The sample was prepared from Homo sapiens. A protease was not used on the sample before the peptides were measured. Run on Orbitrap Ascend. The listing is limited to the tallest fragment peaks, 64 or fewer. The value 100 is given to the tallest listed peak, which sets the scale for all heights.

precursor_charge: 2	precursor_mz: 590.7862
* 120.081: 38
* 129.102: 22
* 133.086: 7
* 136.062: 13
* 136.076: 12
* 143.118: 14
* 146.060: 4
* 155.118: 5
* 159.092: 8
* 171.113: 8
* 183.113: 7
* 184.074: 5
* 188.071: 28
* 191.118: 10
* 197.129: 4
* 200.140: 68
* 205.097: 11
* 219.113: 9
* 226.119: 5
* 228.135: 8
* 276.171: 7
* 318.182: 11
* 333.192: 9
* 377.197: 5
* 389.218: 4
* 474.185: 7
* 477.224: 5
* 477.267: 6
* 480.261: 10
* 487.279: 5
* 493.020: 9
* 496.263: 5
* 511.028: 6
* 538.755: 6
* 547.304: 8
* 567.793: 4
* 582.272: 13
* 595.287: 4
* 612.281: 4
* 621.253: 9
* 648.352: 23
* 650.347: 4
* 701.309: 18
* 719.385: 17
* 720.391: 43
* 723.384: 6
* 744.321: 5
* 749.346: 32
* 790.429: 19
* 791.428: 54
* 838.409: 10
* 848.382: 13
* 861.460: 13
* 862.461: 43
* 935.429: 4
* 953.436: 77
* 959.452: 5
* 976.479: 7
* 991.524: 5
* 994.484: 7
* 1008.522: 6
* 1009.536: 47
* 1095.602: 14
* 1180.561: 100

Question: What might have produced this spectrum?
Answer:
- NIDDKDFKW - confident

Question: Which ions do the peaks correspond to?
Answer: 205.097 -> y1+, 333.192 -> y2+, 480.261 -> y3+, 595.287 -> y4+, 723.384 -> y5+, 838.409 -> y6+, 953.436 -> y7+, 477.224 -> y7++, 228.135 -> b2+, 701.309 -> b6+, 848.382 -> b7+, 976.479 -> b8+, 935.429 -> y7-H2O+, 959.452 -> b8-NH3+, 200.140 -> a2+, 582.272 -> p-NH3++, 1180.561 -> p+, 474.185 -> internal DDKD, 120.081 -> immonium F, 159.092 -> immonium W